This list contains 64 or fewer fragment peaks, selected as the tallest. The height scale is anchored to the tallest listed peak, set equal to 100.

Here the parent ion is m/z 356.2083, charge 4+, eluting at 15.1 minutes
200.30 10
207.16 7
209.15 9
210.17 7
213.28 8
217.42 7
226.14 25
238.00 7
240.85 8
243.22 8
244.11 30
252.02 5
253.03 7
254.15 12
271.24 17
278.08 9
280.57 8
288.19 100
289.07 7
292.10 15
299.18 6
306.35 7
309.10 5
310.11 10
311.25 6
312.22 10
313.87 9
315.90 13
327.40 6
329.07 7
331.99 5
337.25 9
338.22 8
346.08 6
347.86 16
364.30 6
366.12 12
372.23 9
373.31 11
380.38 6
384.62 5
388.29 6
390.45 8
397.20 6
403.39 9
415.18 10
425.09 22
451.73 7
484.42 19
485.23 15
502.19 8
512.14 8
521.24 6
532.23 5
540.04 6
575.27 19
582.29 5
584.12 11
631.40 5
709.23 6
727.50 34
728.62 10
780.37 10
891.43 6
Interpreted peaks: 244.11 -> y2 +PK, 373.31 -> y3 +E, 315.90 -> y5²⁺ +KE, 727.50 -> y6 +P, 364.30 -> y6²⁺, 271.24 -> b3 +KAA, 200.30 -> b2 or b4²⁺, 728.62 -> y6 M+1
Match: KAAQPAKPKEEPK, 99%
Calculated mass: 1420.8038 Da; Error: +0.2 ppm; Share of listed intensity explained: 18%; Bonds covered: 5 of 12; From protein: Probable elongation factor 1-gamma 1 (At1g09640, O04487); Observed mass: 1420.804 Da

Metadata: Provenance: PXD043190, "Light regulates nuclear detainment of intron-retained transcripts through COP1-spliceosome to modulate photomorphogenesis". Biological source: Arabidopsis thaliana. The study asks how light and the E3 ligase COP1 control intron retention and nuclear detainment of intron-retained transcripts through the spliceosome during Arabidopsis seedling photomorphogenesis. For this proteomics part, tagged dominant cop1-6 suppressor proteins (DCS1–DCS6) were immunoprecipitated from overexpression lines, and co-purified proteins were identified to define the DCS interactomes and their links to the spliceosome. Conditions of this sample: genotype: DCS5 overexpression (YFP tag); treatment: immunoprecipitation bait DCS5 (YFP tag). Enzymatic digestion was performed using trypsin. The instrument was Orbitrap Fusion, and the fragmentation method was HCD. MS2 resolution: low (0.5 m/z tolerance).